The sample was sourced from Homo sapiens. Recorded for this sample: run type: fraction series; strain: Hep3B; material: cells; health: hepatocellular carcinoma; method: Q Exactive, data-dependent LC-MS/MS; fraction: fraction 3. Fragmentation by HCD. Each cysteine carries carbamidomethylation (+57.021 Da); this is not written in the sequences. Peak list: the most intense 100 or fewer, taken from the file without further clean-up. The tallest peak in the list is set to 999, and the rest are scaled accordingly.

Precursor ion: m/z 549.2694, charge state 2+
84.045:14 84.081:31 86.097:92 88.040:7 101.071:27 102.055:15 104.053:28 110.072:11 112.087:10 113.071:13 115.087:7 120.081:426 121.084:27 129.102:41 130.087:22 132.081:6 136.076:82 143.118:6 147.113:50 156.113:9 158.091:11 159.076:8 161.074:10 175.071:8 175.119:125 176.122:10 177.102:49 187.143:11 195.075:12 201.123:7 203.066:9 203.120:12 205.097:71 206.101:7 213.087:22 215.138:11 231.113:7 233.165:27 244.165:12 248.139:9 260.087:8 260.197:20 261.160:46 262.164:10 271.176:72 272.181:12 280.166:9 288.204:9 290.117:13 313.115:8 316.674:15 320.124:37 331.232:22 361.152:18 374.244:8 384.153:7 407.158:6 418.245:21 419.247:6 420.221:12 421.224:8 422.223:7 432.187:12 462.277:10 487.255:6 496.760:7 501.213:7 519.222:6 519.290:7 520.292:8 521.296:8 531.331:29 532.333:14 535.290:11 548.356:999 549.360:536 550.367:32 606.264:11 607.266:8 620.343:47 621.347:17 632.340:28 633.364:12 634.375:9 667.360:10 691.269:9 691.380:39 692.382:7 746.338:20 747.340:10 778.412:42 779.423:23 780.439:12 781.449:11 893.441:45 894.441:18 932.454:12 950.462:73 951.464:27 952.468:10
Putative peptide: FGDSAASMAIK
Confidence: 0.99
Calculated mass: 1096.5223 Da; Error: +1.8 ppm; Bond coverage: 9 of 10; Protein: Hypoxia up-regulated protein 1 (HYOU1, Q9Y4L1); Protein positions: 81-91; Protein's organism: Homo sapiens; Precursor neutral mass: 1096.524 Da
Identified fragments:
84.081 → immonium K-NH3
86.097 → immonium L/I
88.040 → immonium D
104.053 → immonium M
120.081 → immonium F
121.084 → immonium F isotope
129.102 → y1-H2O+
130.087 → y1-NH3+
147.113 → y1+
159.076 → int SA
175.071 → int DS-CO
177.102 → a2+
203.066 → int DS
205.097 → b2+
206.101 → b2+ isotope
260.087 → int GDS
260.197 → y2+
290.117 → int ASM
320.124 → b3+
331.232 → y3+
361.152 → int AASM
407.158 → b4+
462.277 → y4+
620.343 → y6+
621.347 → y6+ isotope
691.380 → y7+
692.382 → y7+ isotope
778.412 → y8+
893.441 → y9+
894.441 → y9+ isotope
932.454 → y10-H2O+
950.462 → y10+
951.464 → y10+ isotope
952.468 → y10+ 2nd isotope